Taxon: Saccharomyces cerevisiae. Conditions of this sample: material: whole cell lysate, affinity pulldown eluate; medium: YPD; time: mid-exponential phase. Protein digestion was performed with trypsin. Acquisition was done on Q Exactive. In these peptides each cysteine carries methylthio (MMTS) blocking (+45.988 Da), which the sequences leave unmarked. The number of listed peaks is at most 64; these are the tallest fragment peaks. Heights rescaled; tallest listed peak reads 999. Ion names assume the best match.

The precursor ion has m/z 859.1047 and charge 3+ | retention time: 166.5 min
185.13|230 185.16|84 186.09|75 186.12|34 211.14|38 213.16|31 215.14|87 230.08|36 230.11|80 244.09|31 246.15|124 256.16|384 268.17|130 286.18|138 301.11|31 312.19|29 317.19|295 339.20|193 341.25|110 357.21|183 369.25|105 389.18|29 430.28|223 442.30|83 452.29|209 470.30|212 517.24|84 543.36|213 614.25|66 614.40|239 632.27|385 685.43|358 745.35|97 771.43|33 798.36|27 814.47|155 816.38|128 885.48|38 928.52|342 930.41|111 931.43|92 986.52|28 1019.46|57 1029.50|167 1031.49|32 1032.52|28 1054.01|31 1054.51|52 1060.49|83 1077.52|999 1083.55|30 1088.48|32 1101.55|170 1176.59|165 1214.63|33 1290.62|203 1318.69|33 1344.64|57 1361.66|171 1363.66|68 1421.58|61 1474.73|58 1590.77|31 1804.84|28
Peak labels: y2 (246.15), y3 (317.19), y4 (430.28), y5 (543.36), y6 (614.40), y7 (685.43), y8 (814.47), y9 (928.52), y10 (1077.52), y11 (1176.59), y12 (1290.62), y13 (1361.66), y14 (1474.73), b2 (185.13), b3 (256.16), b4 (369.25), b5 (470.30), b8 (771.43), b11 (986.52), b12 (1101.55), b13 (1214.63), y10-NH3 (1060.49), y13-NH3 (1344.64), b5-H2O (452.29), b12-H2O (1083.55), a4 (341.25), a5 (442.30), int AN (186.09), int LT (215.14), int NE (244.09), int ALT-H2O (268.17), int ALT (286.18), int LTP (312.19), int AALT (357.21), int PGFS (389.18), int PGFSGA (517.24)
Peptide call: LAALTPGFSGADIANVCNEAALIAAR
Reliability: firm, 99%
Mods: only the fixed ones; Molecular formula: C111H183N31O35S2; Calculated mass: 2574.2934 Da; Precursor error: -0.4 ppm; Explained intensity: 74%; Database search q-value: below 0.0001; Protein: Mitochondrial inner membrane m-AAA protease component YTA12 (YTA12, P40341); Location: 548-573; Observed mass: 2574.292 Da; Residues the ladder does not order: L1-A2, P6-F8, S9-A11, A25-R26